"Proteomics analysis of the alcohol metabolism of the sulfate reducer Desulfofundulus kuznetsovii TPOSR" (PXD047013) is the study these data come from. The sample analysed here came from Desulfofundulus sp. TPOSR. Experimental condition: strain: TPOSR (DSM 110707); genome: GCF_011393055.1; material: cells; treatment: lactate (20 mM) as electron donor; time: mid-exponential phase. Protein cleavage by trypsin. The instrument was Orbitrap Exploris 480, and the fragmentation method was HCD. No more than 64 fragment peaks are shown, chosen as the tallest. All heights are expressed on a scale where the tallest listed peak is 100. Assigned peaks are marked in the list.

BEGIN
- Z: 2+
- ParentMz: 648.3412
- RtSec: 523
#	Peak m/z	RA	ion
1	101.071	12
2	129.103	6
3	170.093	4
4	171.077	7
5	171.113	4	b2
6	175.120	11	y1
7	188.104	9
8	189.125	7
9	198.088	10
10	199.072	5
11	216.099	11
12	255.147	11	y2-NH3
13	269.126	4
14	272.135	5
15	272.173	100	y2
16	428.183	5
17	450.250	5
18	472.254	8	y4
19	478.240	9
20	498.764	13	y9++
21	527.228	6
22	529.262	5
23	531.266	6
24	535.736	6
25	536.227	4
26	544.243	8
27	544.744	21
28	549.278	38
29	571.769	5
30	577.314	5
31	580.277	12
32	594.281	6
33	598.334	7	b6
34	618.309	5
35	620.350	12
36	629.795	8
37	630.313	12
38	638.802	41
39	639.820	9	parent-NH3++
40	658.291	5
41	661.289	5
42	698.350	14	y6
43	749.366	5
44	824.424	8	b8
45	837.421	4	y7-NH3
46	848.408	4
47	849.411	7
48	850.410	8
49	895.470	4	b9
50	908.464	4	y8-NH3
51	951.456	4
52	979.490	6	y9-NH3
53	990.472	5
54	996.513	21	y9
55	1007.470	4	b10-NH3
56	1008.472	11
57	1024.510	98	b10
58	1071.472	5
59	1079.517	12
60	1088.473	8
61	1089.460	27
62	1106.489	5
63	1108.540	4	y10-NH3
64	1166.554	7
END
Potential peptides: {"VAEAARPEAEPR": "99%"}
PTMs: none | Formula: C54H90N18O19 | Calculated mass: 1294.6630 Da | Mass error: +3.8 ppm | Explained intensity: 44% | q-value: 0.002 | Protein: Phosphoglycerate kinase (pgk, A0A1M6C497) | Observed mass: 1294.668 Da